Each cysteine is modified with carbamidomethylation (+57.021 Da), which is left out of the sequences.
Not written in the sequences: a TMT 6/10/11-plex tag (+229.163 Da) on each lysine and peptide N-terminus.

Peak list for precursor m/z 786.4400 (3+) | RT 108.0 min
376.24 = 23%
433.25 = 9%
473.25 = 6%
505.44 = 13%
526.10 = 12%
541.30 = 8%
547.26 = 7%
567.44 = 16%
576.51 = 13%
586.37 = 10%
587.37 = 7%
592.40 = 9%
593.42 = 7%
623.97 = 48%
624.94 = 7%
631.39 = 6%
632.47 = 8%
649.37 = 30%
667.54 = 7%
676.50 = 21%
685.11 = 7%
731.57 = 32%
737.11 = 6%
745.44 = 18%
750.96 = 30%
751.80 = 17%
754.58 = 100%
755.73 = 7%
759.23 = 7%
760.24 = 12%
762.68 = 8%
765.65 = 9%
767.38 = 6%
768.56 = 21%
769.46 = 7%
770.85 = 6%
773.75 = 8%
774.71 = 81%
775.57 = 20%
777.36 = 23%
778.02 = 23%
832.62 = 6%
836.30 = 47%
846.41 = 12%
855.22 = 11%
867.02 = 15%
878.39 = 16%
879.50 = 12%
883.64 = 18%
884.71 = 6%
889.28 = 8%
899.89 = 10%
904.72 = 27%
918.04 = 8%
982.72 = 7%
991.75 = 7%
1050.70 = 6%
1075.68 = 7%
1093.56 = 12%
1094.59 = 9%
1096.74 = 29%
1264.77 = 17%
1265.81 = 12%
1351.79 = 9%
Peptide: LPTPVNQATLSQTQGSEK (almost certain, 99%)
PTMs: only the fixed ones; Molecular formula: C96[13C]8H175N25[15N]2O34; Mass error: -0.9 ppm; Bond coverage: 11 of 17; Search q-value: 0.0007; From protein: Transcriptional regulator Kaiso (ZBTB33, Q86T24); Protein positions: 249-266; Residues the ladder does not order: L1-T3, P4-A8
Fragment assignments:
376.24 → y1
505.44 → y2
541.30 → b3
547.26 → y8^2
567.44 → b9-18^2
576.51 → b9^2
592.40 → y3
623.97 → b10-18^2
631.39 → y4-18
649.37 → y4
667.54 → b11-18^2
676.50 → b11^2
731.57 → b12-18^2
777.36 → y5
855.22 → b14^2
878.39 → y6
879.50 → y6 M+1
883.64 → b15^2
918.04 → b16-18^2
982.72 → b17-18^2
991.75 → b17^2
1050.70 → b8
1075.68 → y8-18
1093.56 → y8
1094.59 → y8 M+1
1264.77 → b10
1265.81 → b10 M+1
1351.79 → b11

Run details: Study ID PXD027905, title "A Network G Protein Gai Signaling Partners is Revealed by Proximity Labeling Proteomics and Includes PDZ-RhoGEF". Derived from Homo sapiens. The peptides result from digestion with trypsin. MS2 spectra: CID, acquired on Orbitrap Fusion. Fragment m/z values are accurate only to about 0.5.